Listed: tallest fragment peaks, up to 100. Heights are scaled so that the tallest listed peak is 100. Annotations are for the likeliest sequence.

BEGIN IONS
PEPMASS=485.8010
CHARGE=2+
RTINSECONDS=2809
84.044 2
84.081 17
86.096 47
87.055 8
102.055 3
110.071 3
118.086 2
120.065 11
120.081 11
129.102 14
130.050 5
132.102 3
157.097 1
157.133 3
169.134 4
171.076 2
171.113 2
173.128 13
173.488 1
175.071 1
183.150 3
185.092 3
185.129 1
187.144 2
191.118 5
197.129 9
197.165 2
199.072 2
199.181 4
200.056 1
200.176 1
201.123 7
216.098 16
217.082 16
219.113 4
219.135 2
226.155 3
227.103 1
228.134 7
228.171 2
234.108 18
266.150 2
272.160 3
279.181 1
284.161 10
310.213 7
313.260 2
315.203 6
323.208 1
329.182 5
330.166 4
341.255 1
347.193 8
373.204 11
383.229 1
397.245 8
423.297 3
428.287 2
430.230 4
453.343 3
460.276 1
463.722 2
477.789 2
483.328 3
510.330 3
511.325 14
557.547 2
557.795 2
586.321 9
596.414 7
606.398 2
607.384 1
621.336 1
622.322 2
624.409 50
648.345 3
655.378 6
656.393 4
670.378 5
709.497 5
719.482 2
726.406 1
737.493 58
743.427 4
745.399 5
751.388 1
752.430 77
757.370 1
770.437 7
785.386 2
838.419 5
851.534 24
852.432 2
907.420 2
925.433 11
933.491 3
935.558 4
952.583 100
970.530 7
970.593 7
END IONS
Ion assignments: {"Imm-K-NH3": 84.081, "Imm-L/I": 86.096, "Imm-N": 87.055, "y1-H2O": 102.055, "y1": 120.065, "a2": 200.176, "y2-H2O": 216.098, "y2-NH3": 217.082, "b2": 228.171, "y2": 234.108, "int VSP-H2O": 266.150, "int VSP": 284.161, "int PVI": 310.213, "b3": 315.203, "y3-H2O": 329.182, "y3-NH3": 330.166, "y3": 347.193, "int VSPV": 383.229, "int SPVI": 397.245, "int PVII": 423.297, "y4": 460.276, "a5": 483.328, "b5": 511.325, "a6": 596.414, "b6-H2O": 606.398, "b6-NH3": 607.384, "b6": 624.409, "y6": 656.393, "a7": 709.497, "b7-H2O": 719.482, "y7-NH3": 726.406, "b7": 737.493, "y7": 743.427, "b8": 851.534, "parent": 970.593}
Proposed peptide: KVSPVIINT
Assignment confidence: 99%
Chemical formula: C44H79N11O13 | Cleavages seen: 6 of 8 | Protein: Intermembrane lipid transfer protein VPS13A (VPS13A, Q96RL7) | Residues: 1652-1660 | Species: Homo sapiens | Measured neutral mass: 969.587 Da | Order taken from the database: K1-V2, P4-V5

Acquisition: The sample under study is from Homo sapiens. Conditions of this sample: run type: fraction series; strain: SK-N-MC expressing HLA-A*02:01; material: cells; health: Ewing sarcoma; treatment: untreated; extract: HLA class I peptides (bb7.2 immunoprecipitation); fraction: 6. Protease digestion: not performed. Measured on Orbitrap Fusion.